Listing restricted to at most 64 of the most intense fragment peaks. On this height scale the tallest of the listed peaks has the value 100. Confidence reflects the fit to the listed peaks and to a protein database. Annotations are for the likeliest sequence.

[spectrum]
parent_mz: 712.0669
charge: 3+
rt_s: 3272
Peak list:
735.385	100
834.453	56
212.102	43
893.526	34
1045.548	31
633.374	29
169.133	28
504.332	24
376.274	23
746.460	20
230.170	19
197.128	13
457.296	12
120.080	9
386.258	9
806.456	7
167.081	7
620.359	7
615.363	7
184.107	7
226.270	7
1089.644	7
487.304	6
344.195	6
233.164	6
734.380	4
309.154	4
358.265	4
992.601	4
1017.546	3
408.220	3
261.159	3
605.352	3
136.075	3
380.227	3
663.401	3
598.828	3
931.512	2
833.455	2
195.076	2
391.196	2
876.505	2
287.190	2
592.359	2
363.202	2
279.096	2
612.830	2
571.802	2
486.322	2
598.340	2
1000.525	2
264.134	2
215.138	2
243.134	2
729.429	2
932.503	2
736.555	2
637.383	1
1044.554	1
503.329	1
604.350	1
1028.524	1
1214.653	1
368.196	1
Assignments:
| m/z | ion |
|---|---|
| 120.080 | imm(F) |
| 136.075 | imm(Y) |
| 169.133 | internal VP-CO |
| 184.107 | internal PN-CO |
| 197.128 | internal VP |
| 212.102 | internal PN |
| 215.138 | internal LE-CO |
| 230.170 | cleaved tag |
| 233.164 | internal FL-CO |
| 243.134 | internal LE |
| 261.159 | internal FL |
| 279.096 | internal YD |
| 287.190 | b1 |
| 309.154 | internal PNP |
| 344.195 | internal PVF |
| 358.265 | a2 |
| 376.274 | y1 |
| 386.258 | b2 |
| 408.220 | internal VPNP |
| 457.296 | b3 |
| 486.322 | y2-H2O |
| 487.304 | y2-NH3 |
| 504.332 | y2 |
| 592.359 | a4 |
| 615.363 | y3-H2O |
| 620.359 | b4 |
| 633.374 | y3 |
| 729.429 | y4-NH3 |
| 735.385 | b5 |
| 746.460 | y4 |
| 806.456 | a6 |
| 834.453 | b6 |
| 876.505 | y5-NH3 |
| 893.526 | y5 |
| 931.512 | b7 |
| 992.601 | y6 |
| 1017.546 | a8 |
| 1028.524 | b8-NH3 |
| 1045.548 | b8 |
| 1089.644 | y7 |
Best hit: [+229.1629]-GVAYDVPNPVFLEQK[+229.1629]
Confidence: almost certain
Elemental formula: C94[13C]8H158N20[15N]2O27
Theoretical neutral mass: 2133.1876 Da
Precursor error: -4.1 ppm
Bond coverage: 14 of 14
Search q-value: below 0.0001
Taxon: Homo sapiens
Precursor neutral mass: 2133.179 Da

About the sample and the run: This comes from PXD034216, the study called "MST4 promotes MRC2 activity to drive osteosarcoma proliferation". The sample comes from Homo sapiens. Conditions of this sample: strain: SaOS-2; material: osteosarcoma cells; tmt mix: MST4 overexpression and empty vector control, three replicates each. The digestion used trypsin. The peptide ions were fragmented by HCD; the mass spectrometer was Orbitrap Fusion.